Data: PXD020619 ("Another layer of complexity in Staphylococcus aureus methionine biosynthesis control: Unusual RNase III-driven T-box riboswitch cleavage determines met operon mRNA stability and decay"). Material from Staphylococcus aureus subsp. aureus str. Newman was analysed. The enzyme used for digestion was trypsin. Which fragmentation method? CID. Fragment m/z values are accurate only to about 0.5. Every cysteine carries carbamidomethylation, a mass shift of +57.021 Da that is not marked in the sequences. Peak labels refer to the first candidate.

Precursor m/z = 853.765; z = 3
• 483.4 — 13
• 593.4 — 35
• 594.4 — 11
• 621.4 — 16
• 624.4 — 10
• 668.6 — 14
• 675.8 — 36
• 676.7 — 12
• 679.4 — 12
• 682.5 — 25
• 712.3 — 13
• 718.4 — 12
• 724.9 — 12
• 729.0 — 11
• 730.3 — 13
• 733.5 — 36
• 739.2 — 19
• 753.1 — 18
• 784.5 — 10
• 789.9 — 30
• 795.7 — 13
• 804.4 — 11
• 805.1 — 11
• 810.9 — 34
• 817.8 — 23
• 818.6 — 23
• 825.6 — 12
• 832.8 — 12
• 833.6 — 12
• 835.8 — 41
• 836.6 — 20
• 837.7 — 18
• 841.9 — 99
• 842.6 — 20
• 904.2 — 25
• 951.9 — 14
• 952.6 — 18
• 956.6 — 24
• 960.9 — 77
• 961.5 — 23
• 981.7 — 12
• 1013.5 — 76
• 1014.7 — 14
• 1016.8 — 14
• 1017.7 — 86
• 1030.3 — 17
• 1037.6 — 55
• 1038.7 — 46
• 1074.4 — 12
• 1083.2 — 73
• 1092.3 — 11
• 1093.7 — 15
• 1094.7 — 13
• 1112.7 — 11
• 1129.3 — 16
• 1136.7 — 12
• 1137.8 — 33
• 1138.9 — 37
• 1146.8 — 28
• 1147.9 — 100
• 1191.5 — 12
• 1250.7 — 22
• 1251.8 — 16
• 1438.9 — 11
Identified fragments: 483.4 is y4, 621.4 is b5-H2O, 675.8 is y12(2+), 712.3 is y6, 733.5 is y13(2+), 789.9 is y14(2+), 810.9 is y21(3+), 841.9 is b15-H2O(2+), 904.2 is y16(2+), 956.6 is y8, 960.9 is y17(2+), 981.7 is b17(2+) or b8, 1013.5 is y9, 1014.7 is y9+i, 1017.7 is y18(2+), 1083.2 is y19(2+), 1137.8 is b20-H2O(2+), 1146.8 is b20(2+), 1147.9 is y20(2+), 1191.5 is b10-H2O
Candidate: EK[Label:13C(6)15N(2)]EMLNDLIDSNK[Label:13C(6)15N(2)]GPFNDNTIK[Label:13C(6)15N(2)]
Probability correct: 99%
Also possible: none found
Intensity explained: 51% | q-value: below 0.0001 | Taxon: Staphylococcus aureus | Observed mass: 2558.273 Da